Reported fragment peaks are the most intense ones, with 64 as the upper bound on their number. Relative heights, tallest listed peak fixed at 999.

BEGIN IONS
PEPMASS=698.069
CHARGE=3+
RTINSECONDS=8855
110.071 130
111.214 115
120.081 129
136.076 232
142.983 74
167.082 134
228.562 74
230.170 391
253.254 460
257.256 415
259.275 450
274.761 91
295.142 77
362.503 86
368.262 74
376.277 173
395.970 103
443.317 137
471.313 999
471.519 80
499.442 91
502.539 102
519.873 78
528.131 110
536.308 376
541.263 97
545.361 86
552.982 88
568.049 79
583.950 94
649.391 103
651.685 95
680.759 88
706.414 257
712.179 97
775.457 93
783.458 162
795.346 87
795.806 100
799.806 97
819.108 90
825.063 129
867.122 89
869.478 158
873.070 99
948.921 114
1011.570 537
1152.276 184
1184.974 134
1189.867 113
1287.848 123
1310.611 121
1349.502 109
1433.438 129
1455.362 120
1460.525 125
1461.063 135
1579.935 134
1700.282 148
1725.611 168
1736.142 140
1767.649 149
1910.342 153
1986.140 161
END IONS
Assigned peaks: 376.277 y1 | 536.308 y2 | 649.391 y3 | 706.414 y4 | 869.478 y5 | 471.313 b2 | 783.458 b5 | 1011.570 b7 | 443.317 a2 | 541.263 internal-PSQLD | 136.076 Y immonium | 230.170 intact tag
Candidate: [Acetyl]-AK[TMT6plex]PSQLDLVYGLC[Carbamidomethyl]K[TMT6plex] - firm, 99%
Modifications: acetylation on the N-terminus, a TMT 6/10/11-plex tag on K2, carbamidomethylation on C13 and a TMT 6/10/11-plex tag on K14
Formula: C89[13C]8H160N20[15N]2O26S
Share of listed intensity explained: 35%
Protein match: Signal transducer and activator of transcription 5B (MGAL_10B093468, A0A8B6D8H4)
Location: 2-15
Taxon: Mytilus galloprovincialis
Order not fixed by the main ion series: A1-K2, P3-Q5, L6-D7, L8-V9

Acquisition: Organism: Mytilus galloprovincialis. Recorded for this sample: run type: fraction series; material: hemocytes; tmt mix: 5 control and 5 Vibrio splendidus infected pools; fraction: high pH fraction 6. The digesting enzyme was trypsin. Instrument: LTQ Orbitrap Elite.